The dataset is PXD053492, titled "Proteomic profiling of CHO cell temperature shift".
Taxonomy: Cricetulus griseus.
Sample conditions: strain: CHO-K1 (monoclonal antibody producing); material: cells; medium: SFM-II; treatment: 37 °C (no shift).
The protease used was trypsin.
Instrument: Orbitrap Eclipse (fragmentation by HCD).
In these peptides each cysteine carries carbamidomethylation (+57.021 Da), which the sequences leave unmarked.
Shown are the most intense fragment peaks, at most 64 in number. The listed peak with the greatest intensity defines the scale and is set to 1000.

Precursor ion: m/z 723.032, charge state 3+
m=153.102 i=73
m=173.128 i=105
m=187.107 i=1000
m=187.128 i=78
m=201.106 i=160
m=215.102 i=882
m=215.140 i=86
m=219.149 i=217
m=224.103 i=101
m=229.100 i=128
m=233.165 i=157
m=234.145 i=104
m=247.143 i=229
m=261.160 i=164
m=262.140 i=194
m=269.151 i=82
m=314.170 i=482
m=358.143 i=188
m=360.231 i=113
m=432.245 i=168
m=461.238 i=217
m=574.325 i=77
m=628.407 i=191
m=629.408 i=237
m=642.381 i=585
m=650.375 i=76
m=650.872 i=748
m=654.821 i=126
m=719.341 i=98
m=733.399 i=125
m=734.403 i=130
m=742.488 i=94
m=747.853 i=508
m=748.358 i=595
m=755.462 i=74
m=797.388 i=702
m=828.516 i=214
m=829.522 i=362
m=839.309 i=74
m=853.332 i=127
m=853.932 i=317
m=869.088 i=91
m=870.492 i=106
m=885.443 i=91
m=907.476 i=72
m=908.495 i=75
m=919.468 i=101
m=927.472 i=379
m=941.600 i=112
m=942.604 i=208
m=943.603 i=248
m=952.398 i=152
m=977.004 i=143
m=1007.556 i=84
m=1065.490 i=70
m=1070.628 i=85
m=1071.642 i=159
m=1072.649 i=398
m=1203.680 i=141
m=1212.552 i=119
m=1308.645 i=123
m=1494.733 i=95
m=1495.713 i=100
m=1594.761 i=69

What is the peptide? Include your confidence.
DVVFIVGEGEDHDIPIGIDK, probability 99%

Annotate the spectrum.
y2: 262.14
y4: 432.25
y6: 642.38
y7: 755.46
y8: 870.49
y9: 1007.56
y12: 1308.65
y12++: 654.82
y13++: 719.34
y14: 1494.73
y14++: 747.85
y15++: 797.39
y16++: 853.93
y17++: 927.47
y18++: 977.00
b2: 215.10
b3: 314.17
b4: 461.24
b5: 574.33
a2: 187.11
int VF-CO: 219.15
int FI-CO: 233.17
int VF: 247.14
int FI: 261.16
int VFI: 360.23
y14++ iso1: 748.36

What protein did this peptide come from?
peptidylprolyl isomerase (H671_1g3255, A0A061II56), residues 210 to 229 (other genes whose proteins hold it: 1).

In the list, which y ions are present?
y2, y4, y6, y7, y8, y9, y12, y13, y14, y15, y16, y17 and y18.

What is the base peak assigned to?
The ion a2 gives the peak at m/z 187.107; it corresponds to the first 2 residues (DV), charge 1+, minus CO.

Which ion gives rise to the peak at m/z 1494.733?
The ion y14 accounts for m/z 1494.733: the last 14 residues (GEGEDHDIPIGIDK), charge 1+.